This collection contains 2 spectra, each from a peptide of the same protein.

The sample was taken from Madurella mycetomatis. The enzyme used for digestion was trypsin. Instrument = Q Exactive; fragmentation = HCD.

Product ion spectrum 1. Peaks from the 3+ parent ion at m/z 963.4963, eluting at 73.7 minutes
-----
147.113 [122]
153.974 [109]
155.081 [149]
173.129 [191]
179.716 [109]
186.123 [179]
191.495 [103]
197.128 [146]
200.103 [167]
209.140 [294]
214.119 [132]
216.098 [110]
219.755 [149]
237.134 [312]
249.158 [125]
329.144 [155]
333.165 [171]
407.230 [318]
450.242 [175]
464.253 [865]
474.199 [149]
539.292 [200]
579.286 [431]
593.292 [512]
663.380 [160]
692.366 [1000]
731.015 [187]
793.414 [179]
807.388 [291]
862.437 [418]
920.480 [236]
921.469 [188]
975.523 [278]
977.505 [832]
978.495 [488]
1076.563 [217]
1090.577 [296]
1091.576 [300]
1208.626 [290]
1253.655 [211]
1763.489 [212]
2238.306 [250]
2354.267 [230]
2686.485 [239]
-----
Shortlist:
#1 HVNVELTSLTNVQAEYLGLDVEGPYK | 99%
Fragment ions: 147.11 -> y1; 155.08 -> GP internal; 186.12 -> VN-CO internal; 200.10 -> QA internal; 209.14 -> a2; 214.12 -> VN internal; 216.10 -> TN internal; 237.13 -> b2; 329.14 -> QAE internal; 333.17 -> b3-H2O; 407.23 -> y3; 450.24 -> b4; 464.25 -> y4; 539.29 -> b10-NH3²⁺; 579.29 -> b5; 593.29 -> y5; 692.37 -> b6; 793.41 -> b7; 807.39 -> y7; 862.44 -> b8-H2O; 920.48 -> y8; 975.52 -> b9-H2O; 977.51 -> y9; 1076.56 -> b10-H2O; 1090.58 -> y10; 1091.58 -> y10 13C; 1208.63 -> b11; 1253.66 -> y11

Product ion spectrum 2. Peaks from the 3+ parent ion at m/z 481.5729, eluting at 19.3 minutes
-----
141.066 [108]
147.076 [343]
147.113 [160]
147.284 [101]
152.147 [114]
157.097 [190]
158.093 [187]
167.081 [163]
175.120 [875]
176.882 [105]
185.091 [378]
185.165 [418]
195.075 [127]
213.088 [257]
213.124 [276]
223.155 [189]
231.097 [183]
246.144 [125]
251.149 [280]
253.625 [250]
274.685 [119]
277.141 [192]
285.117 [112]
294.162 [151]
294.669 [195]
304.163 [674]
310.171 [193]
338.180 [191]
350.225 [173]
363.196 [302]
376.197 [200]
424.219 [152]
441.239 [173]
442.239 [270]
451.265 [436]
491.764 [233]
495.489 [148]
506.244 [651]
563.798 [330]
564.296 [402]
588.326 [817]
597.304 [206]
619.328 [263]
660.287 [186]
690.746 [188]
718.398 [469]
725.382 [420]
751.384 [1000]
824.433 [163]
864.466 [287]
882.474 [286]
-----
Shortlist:
#1 EETTTGVHHLYR | 98%
Fragment ions: 158.09 -> y1-NH3; 175.12 -> y1; 231.10 -> a2; 294.67 -> y4²⁺; 338.18 -> y2; 363.20 -> y5²⁺; 441.24 -> y7²⁺; 451.27 -> y3; 491.76 -> y8²⁺; 588.33 -> y4; 725.38 -> y5

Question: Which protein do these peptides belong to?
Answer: Adenosylhomocysteinase (MMYC01_200897, A0A175WGQ4).

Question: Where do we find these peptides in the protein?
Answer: EETTTGVHHLYR (158-169), HVNVELTSLTNVQAEYLGLDVEGPYK (418-443).

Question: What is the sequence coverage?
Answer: They account for 38 of the protein's 449 residues (8%).